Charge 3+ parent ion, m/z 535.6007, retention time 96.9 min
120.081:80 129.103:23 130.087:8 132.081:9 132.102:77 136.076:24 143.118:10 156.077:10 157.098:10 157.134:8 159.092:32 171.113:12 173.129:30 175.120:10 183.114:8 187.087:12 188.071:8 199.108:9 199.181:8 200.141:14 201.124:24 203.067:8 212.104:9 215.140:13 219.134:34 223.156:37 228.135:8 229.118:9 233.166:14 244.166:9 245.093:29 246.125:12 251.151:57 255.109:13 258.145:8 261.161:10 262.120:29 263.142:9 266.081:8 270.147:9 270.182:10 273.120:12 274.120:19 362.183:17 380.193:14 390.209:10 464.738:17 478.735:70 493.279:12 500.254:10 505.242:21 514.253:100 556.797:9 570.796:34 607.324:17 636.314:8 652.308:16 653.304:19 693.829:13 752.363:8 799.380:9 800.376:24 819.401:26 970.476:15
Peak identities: 514.25 (b9++), 132.10 (y1), 478.74 (b8++), 251.15 (b2), 223.16 (a2), 219.13 (y2), 570.80 (b10++), 819.40 (b7), 201.12 (y2-H2O), 505.24 (b9-H2O++), 607.32 (b5), 362.18 (b3-H2O), 380.19 (b3), 200.14 (internal-IN-CO), 693.83 (b12++), 493.28 (b4), 212.10 (internal-NP), 203.07 (internal-DS), 636.31 (b11++), 228.14 (internal-IN)
Best candidate: HLEINPDHAIMDSL
Confidence in the match: almost certain
Modified residues: none
Formula: C69H109N19O23S
Error: +8.6 ppm
Explained intensity: 48%
Species: Nematostella vectensis
Order taken from the database: H1-L2, P6-D7

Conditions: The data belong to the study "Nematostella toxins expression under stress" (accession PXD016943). Organism of origin: Nematostella vectensis. Protease used: trypsin. Mass spectrometer: Q Exactive. Fragmentation method: HCD.